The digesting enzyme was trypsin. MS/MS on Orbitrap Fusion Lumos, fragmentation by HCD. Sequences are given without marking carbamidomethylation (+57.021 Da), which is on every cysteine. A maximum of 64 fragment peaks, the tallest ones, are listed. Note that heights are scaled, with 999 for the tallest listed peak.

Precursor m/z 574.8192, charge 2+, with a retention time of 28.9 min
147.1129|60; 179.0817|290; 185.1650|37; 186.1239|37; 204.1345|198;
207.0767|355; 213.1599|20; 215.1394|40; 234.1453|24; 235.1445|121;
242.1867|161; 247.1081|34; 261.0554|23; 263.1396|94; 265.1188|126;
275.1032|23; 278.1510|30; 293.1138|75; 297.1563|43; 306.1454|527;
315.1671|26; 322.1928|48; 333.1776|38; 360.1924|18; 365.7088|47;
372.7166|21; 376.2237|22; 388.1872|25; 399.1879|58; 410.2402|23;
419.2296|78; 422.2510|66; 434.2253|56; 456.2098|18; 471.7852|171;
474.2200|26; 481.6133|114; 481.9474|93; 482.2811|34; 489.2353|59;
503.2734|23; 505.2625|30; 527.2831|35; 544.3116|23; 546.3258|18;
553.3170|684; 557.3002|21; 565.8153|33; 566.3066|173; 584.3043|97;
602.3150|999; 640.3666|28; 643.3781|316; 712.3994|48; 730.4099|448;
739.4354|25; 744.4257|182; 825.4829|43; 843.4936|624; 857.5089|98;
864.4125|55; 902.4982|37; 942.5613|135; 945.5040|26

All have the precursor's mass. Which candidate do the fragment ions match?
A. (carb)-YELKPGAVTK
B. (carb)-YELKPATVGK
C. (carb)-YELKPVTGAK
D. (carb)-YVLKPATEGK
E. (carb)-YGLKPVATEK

The answer is (carb)-YVLKPATEGK, option D. The matched b and y ions number 4 for A, 6 for B, 5 for C, 16 for D and 4 for E.

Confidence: 0.90
Ions assigned:
mz,ion
147.1129,y1+ +K
204.1345,y2+ +G
333.1776,y3+ +E
434.2253,y4+ +T
505.2625,y5+ +A
602.3150,y6+ +P
730.4099,y7+ +K
365.7088,y7++
843.4936,y8+ +L
422.2510,y8++
942.5613,y9+ +V
471.7852,y9++
207.0767,b1+ +(carb)-Y
306.1454,b2+ +V
419.2296,b3+ +L
945.5040,b8+
186.1239,y2-H2O+
315.1671,y3-H2O+
584.3043,y6-H2O+
712.3994,y7-H2O+
825.4829,y8-H2O+
179.0817,a1+
278.1510,a2+
565.8153,parent-H2O++
566.3066,parent-NH3++
185.1650,int. VL-CO
213.1599,int. VL
242.1867,int. LK
399.1879,int. PATE
456.2098,int. PATEG